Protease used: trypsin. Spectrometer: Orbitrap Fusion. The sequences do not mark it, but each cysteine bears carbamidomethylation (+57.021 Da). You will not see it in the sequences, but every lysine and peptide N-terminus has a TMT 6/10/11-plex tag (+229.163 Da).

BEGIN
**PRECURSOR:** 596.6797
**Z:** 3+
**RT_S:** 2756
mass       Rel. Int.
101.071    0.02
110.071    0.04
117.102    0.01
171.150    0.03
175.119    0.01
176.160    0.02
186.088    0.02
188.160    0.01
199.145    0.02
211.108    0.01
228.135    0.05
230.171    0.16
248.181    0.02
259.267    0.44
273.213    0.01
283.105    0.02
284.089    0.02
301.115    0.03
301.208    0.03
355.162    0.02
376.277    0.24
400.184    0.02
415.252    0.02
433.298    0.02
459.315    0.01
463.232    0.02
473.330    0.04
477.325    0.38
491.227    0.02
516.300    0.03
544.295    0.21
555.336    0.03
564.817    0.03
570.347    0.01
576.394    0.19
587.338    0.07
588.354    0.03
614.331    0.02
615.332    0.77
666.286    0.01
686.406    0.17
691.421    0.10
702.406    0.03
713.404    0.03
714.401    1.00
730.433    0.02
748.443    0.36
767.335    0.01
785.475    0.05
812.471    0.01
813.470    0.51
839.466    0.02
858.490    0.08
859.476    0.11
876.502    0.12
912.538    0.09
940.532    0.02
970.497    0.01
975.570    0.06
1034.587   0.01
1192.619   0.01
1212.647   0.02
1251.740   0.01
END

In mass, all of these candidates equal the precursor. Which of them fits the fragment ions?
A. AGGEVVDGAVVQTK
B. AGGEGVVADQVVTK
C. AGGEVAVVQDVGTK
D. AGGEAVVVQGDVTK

Answer: D
How many b and y ions does each candidate match? 5 for A, 7 for B, 11 for C and 15 for D.

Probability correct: 99%
Assigned peaks: 376.277: y1+, 477.325: y2+, 576.394: y3+, 691.421: y4+, 748.443: y5+, 876.502: y6+, 975.570: y7+, 301.208: b1+, 415.252: b3+, 544.295: b4+, 615.332: b5+, 714.401: b6+, 813.470: b7+, 912.538: b8+, 1212.647: b11+, 459.315: y2-H2O+, 730.433: y5-H2O+, 858.490: y6-H2O+, 859.476: y6-NH3+, 273.213: a1+, 516.300: a4+, 587.338: a5+, 686.406: a6+, 785.475: a7+, 171.150: int(VV-CO), 186.088: int(QG), 199.145: int(VV), 228.135: int(VQ), 301.115: int(QGD), 400.184: int(VQGD), 101.071: imm Q, 230.171: tag ion